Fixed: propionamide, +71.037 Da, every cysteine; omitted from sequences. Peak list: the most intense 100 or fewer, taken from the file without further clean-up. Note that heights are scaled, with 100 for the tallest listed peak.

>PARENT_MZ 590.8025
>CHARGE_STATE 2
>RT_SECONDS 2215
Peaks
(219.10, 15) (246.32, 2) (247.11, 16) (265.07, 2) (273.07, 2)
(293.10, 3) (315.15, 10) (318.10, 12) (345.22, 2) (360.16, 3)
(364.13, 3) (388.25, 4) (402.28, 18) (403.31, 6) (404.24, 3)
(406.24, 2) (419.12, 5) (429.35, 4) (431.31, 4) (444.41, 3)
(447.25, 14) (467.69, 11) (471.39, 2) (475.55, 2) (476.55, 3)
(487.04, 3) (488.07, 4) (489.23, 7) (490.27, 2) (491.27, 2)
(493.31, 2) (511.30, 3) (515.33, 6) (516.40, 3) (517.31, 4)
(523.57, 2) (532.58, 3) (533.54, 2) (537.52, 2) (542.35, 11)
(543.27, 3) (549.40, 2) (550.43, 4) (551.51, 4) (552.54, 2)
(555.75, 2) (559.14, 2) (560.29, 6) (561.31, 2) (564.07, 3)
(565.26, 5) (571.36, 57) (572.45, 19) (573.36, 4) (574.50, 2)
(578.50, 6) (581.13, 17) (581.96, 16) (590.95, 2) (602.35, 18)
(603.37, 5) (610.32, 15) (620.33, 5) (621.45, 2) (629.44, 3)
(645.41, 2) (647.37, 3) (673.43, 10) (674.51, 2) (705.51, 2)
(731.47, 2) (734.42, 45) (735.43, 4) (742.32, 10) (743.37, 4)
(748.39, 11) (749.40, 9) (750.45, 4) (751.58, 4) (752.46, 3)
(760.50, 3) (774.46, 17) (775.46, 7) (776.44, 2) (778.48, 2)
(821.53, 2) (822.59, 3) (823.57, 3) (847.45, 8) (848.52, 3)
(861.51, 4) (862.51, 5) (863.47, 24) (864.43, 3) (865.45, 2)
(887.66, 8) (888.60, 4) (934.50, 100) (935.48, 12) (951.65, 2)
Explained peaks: 219.10 a2; 246.32 y2; 247.11 b2; 318.10 b3; 345.22 y3; 447.25 b4; 467.69 y8 2+; 571.36 y5; 572.45 y5 isotope; 610.32 b5; 734.42 y6; 735.43 y6 isotope; 863.47 y7; 864.43 y7 isotope; 934.50 y8
First choice: FVAEYPEVAR
Conf.: 99%
Also possible: n/a
Modifications: none
Precursor error: -1.7 ppm
Explained intensity: 45%
Bonds covered: 6 of 9
Residues whose order the peaks leave open: F1-V2, P6-E7, A9-R10

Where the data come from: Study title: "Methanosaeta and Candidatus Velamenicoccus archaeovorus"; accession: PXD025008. The sample: run type: fraction series; organism: Methanosaeta and Candidatus Velamenicoccus archaeovorus (enrichment culture); material: cells; medium: methanogenic medium with limonene as carbon source; extract: 10 000 S pellet (10kS cells); fraction: gel slice 02. For digestion, trypsin was used. Mass spectrometer LTQ Orbitrap Velos, fragmentation CID. The fragment scans are low resolution (about ±0.5 m/z).